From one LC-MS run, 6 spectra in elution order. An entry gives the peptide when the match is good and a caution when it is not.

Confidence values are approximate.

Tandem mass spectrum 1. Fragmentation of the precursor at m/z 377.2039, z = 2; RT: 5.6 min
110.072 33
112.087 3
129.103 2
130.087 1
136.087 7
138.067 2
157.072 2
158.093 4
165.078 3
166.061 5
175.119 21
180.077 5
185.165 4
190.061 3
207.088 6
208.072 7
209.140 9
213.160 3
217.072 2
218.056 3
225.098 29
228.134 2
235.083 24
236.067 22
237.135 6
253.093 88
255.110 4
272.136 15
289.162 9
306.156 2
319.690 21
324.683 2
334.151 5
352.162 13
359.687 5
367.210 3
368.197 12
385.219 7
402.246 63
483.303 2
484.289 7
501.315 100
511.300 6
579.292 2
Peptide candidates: none found

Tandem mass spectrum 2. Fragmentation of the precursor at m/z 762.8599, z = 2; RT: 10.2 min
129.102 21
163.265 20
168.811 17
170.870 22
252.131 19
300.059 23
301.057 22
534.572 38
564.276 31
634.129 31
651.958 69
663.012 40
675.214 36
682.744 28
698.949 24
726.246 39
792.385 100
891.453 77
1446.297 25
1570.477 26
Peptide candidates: {"SSSDEKVDISTNSR": "uncertain, 60%"}
Fragment assignments: 564.276 y5 | 792.385 y7 | 891.453 y8

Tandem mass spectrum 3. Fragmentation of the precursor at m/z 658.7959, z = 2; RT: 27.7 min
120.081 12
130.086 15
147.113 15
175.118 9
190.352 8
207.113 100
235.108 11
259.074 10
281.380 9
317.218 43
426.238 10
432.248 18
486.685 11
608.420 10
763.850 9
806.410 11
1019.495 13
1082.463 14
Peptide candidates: {"SFM[Oxidation]ENM[Oxidation]IDGLK": "probable, 85%"}
Mods: oxidation on M3 and oxidation on M6; Bond coverage: 5 of 10; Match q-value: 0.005; From protein: ABC-type transport system, multidrug-family permease (CD630_23670, Q185N7); Position in protein: 166-176
Fragment assignments: 147.113 y1 | 317.218 y3 | 432.248 y4 | 806.410 y7 | 235.108 b2 | 130.086 y1-NH3 | 207.113 a2 | 120.081 F immonium

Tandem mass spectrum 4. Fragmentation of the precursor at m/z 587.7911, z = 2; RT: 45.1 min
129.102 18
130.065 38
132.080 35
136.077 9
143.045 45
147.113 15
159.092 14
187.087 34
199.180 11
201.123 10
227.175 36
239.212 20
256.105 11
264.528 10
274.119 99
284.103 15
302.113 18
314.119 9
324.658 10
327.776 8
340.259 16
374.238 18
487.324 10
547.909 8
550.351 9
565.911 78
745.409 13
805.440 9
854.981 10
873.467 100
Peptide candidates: {"DWGAEELNLK": "probable, 90%"}
Mods: none; Bond coverage: 5 of 9; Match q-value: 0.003; From protein: Lytic transglycosylase-like protein (CD630_11300, Q18AY9); Position in protein: 85-94
Fragment assignments: 147.113 y1 | 374.238 y3 | 487.324 y4 | 745.409 y6 | 873.467 y8 | 302.113 b2 | 129.102 y1-H2O | 284.103 b2-H2O | 274.119 a2 | 159.092 W immonium

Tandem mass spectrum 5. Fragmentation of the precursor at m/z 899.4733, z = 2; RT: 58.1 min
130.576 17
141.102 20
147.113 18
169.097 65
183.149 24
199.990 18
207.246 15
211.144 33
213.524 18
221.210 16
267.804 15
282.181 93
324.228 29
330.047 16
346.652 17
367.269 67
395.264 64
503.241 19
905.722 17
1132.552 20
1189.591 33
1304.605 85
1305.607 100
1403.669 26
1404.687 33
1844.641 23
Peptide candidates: not identified

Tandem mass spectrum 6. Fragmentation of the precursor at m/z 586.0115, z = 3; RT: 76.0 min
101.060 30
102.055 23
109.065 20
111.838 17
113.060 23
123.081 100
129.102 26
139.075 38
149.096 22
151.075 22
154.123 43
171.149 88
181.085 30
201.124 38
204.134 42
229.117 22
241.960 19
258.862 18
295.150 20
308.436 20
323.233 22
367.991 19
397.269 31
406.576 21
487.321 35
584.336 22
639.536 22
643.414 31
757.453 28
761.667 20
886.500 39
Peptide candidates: unknown

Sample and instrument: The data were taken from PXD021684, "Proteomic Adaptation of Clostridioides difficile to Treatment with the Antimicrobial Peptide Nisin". organism=Clostridioides difficile 630. Sonication lysis, membrane enrichment by ultracentrifugation with high-salt/carbonate washes, cytosolic supernatant; SDS-PAGE, lanes cut into slices, in-gel trypsin digestion; nanoLC C18 80 min gradient; cytosol on LTQ Orbitrap XL top5, membrane on Q Exactive top10. Conditions of this sample: strain: 630Δerm; genotype: wild type; material: cells; medium: brain heart infusion; treatment: none (control, before nisin); time: 0 min; extract: membrane fraction; method: Q Exactive, top10 DDA. The peptides come from proteins digested with trypsin. The technique used to fragment the peptides was HCD.